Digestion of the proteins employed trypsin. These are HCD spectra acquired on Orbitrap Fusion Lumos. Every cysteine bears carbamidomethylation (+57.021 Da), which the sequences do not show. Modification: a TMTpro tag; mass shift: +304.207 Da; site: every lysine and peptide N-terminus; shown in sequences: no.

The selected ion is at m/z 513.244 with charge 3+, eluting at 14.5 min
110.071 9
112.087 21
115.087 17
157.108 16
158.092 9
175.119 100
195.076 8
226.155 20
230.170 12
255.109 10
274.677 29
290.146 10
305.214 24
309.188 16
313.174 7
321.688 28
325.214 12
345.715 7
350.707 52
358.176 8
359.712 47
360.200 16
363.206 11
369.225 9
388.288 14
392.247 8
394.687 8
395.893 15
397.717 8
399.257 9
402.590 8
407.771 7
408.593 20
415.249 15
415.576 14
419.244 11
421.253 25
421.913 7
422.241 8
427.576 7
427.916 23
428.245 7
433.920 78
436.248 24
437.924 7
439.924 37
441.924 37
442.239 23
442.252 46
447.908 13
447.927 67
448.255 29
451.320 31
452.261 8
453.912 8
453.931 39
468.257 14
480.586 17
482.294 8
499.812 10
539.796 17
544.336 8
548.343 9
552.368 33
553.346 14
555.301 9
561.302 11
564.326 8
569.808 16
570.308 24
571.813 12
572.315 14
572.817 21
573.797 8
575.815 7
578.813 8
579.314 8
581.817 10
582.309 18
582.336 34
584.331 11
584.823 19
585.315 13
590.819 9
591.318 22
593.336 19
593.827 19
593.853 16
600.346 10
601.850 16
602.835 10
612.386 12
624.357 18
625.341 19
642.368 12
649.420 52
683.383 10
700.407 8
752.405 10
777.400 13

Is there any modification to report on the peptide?
Yes. Modification(s): phosphorylation on S3 and phosphorylation on T4.

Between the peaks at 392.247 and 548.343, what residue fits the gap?
With a residue mass of 156.101, arginine (R) matches the gap of 156.096.

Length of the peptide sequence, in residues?
Residues: 9.

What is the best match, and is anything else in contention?
SRS[+79.9663]T[+79.9663]PVRDR [high]

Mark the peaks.
y1 (175.119); b2 2+ (274.677); y5 2+ (321.688); intact tag (305.214); imm R-NH3 (112.087); y5-NH3 (625.341); y5-H2O (624.357); precursor-H3PO4 3+ (480.586); y1-H2O (157.108); b3-H3PO4 2+ (309.188); y5 (642.368); y6-H3PO4 2+ (363.206); y2 (290.146); y1-NH3 (158.092); b2 (548.343); b1 (392.247); b3 2+ (358.176); y5-NH3 2+ (313.174)

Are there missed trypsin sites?
Total missed: 2 (after R2 and R7).

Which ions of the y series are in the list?
y1, y2 and y5.